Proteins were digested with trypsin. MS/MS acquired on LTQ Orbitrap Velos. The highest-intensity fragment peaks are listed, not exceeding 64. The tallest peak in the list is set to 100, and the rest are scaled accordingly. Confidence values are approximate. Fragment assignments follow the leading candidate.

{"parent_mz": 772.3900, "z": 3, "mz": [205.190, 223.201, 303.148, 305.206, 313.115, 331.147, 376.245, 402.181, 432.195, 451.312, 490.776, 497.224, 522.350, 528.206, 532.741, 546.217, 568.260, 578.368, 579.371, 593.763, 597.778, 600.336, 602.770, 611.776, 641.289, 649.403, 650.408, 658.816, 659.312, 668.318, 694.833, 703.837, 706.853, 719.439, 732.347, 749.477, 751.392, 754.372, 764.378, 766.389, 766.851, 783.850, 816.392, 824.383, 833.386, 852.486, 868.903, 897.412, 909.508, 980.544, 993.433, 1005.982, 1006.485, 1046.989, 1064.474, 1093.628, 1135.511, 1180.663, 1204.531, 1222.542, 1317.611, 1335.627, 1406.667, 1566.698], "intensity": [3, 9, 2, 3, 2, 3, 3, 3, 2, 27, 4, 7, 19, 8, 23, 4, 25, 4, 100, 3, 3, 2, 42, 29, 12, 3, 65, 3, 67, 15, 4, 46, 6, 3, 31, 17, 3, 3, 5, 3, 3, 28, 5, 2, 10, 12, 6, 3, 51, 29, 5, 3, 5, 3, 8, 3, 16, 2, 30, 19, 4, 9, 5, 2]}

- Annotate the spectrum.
  y1: 451.312
y2: 522.350
y3: 579.371
y4: 650.408
y5: 749.477
y6: 852.486
y7: 909.508
y8: 980.544
y8 2+: 490.776
y9: 1093.628
y10: 1180.663
b1: 376.245
b7: 993.433
b8: 1064.474
b9: 1135.511
b10: 1222.542
b11: 1335.627
b12: 1406.667
b14: 1566.698
b10-H2O: 1204.531
b11-H2O: 1317.611
precursor-H2O 3+: 766.389

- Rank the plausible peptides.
  (itraq8)-AADNSDDAASIAGCVAGAK(itraq8)
Posterior probability: 0.99

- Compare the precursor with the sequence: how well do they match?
  We calculate m/z 772.3968, so the error is -8.8 ppm.

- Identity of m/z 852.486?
  You are looking at y6 at m/z 852.486, which corresponds to the last 6 residues (CVAGAK), charge 1+.

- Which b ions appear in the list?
  b1, b7, b8, b9, b10, b11, b12 and b14.